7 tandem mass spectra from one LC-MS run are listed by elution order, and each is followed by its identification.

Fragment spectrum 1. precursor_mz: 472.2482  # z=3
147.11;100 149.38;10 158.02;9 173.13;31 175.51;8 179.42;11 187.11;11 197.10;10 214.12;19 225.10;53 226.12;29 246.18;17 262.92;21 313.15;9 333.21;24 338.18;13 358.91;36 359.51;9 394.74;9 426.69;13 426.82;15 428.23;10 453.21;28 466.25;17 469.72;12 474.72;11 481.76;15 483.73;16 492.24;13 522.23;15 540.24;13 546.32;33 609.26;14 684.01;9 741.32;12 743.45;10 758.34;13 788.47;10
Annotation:
- y(1) +K, 147.11
- y(2) +V, 246.18
- y(3) +S, 333.21
- y(5) +NV, 546.32
- y(7) +NK, 788.47
- y(7)++, 394.74
- y(9)++ +SS, 481.76
- b(2) +HS, 225.10
- b(3) +L, 338.18
- b(4) +D, 453.21
- b(5) +S, 540.24
- b(7) +SN, 741.32
- b(9)++ +KN, 492.24
- b(5)-H2O, 522.23
- b(6)-H2O, 609.26
- b(8)-NH3++, 426.69
- a(2), 197.10
- p-H2O+++, 466.25
- internal-VS, 187.11
- internal-NV, 214.12
Hits: {"HSLDSSNKNVSVK": "99%"}

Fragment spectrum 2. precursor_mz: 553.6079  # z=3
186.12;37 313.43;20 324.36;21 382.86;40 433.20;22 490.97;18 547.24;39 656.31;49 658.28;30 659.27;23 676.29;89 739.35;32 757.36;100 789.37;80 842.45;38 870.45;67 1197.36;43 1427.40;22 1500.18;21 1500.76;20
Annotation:
- y(4), 433.20
- y(5) +N, 547.24
- y(6) +E, 676.29
- y(7) +I, 789.37
- b(6), 656.31
- b(7) +T, 757.36
- b(8) +I, 870.45
- y(6)-H2O, 658.28
- y(6)-NH3, 659.27
- b(7)-H2O, 739.35
- a(2), 186.12
- a(8), 842.45
Hits: {"NVNRGDTIIENGNDK": "90%"}

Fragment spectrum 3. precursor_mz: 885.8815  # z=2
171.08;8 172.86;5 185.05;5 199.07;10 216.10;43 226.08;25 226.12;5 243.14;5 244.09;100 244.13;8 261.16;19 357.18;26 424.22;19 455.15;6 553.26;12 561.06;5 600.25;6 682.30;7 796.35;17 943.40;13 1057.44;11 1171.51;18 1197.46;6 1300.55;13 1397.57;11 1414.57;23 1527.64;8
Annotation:
- y(2) +NK, 261.16
- y(3) +Y, 424.22
- y(4) +E, 553.26
- y(5) +E, 682.30
- y(6) +N, 796.35
- y(7) +F, 943.40
- y(8) +N, 1057.44
- y(9) +N, 1171.51
- y(10) +E, 1300.55
- y(11) +N, 1414.57
- y(12) +I, 1527.64
- b(2) +NE, 244.09
- b(3) +I, 357.18
- b(5) +NE, 600.25
- y(2)-H2O, 243.14
- y(2)-NH3, 244.13
- y(11)-NH3, 1397.57
- b(2)-H2O, 226.08
- a(2), 216.10
Hits: {"NEINENNFNEEYNK": "99%"}

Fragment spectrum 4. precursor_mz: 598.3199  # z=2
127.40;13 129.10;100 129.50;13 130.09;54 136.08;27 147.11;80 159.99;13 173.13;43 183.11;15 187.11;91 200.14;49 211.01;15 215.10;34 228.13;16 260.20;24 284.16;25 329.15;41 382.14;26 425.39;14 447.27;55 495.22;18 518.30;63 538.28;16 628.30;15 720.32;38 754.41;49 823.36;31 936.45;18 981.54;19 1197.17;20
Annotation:
- y(1) +K, 147.11
- y(2) +I, 260.20
- y(6), 754.41
- y(8) +NI, 981.54
- b(2) +DV, 215.10
- b(3) +N, 329.15
- b(7), 823.36
- b(8) +I, 936.45
- y(1)-H2O, 129.10
- y(1)-NH3, 130.09
- a(2), 187.11
- internal-NI-CO, 200.14
- internal-NI, 228.13
- internal-HED, 382.14
- internal-IHED, 495.22
Hits: {"DVNIHEDIIK": "99%"}

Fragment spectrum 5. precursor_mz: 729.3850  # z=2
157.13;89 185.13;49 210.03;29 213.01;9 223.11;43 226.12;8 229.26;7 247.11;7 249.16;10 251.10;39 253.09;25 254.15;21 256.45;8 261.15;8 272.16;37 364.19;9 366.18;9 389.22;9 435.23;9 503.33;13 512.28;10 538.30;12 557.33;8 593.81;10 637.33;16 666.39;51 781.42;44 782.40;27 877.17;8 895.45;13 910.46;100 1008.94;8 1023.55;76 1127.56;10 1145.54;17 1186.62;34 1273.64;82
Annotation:
- y(4), 503.33
- y(5) +Y, 666.39
- y(6) +D, 781.42
- y(7) +E, 910.46
- y(8) +L, 1023.55
- y(8)++, 512.28
- y(9) +Y, 1186.62
- y(9)++, 593.81
- y(10) +S, 1273.64
- y(10)++, 637.33
- b(2) +AL, 185.13
- b(3) +S, 272.16
- b(4) +Y, 435.23
- b(3)-H2O, 254.15
- a(2), 157.13
- internal-SY-CO, 223.11
- internal-SY, 251.10
- internal-LSY, 364.19
Hits: {"ALSYLEDYSLRK": "99%"}

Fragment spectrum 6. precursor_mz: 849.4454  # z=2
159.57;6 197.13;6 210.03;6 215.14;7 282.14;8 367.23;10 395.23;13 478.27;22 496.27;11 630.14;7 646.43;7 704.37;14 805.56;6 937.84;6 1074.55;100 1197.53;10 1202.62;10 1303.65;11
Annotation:
- y(7), 704.37
- y(11), 1074.55
- y(12) +Q, 1202.62
- y(13) +T, 1303.65
- b(3) +(pyro)-QAV, 282.14
- b(4) +L, 395.23
- b(5) +T, 496.27
- b(5)-H2O, 478.27
- a(4), 367.23
- internal-LT-H2O, 197.13
- internal-LT, 215.14
Hits: {"(pyro)-QAVLTQPSSVSGSLGQR": "90%"}

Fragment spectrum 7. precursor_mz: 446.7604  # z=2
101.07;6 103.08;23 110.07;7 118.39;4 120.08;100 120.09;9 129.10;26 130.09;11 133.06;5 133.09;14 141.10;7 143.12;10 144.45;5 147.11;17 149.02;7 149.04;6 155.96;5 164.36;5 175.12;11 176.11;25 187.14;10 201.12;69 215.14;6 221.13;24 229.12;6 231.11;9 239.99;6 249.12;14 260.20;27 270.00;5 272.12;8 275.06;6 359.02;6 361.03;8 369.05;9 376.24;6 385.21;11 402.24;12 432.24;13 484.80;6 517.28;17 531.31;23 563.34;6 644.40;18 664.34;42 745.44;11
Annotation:
- y(1) +K, 147.11
- y(2) +I, 260.20
- y(4) +GD, 432.24
- y(5) +V, 531.31
- y(6) +I, 644.40
- y(7) +T, 745.44
- b(2) +FT, 249.12
- y(1)-H2O, 129.10
- y(1)-NH3, 130.09
- b(2)-H2O, 231.11
- a(2), 221.13
- internal-VGD, 272.12
- imm. F, 120.08
Hits: {"FTIVGDIK": "99%"}

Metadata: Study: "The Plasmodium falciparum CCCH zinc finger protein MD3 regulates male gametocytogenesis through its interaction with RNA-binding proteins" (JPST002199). The study asks how the CCCH zinc finger protein MD3 controls male gametocyte development in Plasmodium falciparum. Proximity labelling (BioID) of MD3 in gametocytes, followed by mass spectrometry of the biotinylated proteins, was used to map its interaction network. BioID proximity labelling in gametocytes, streptavidin enrichment of biotinylated proteins, then LC-MS/MS proteomics. Experimental condition: organism: Plasmodium falciparum. Protease used: trypsin. Fragmentation by HCD.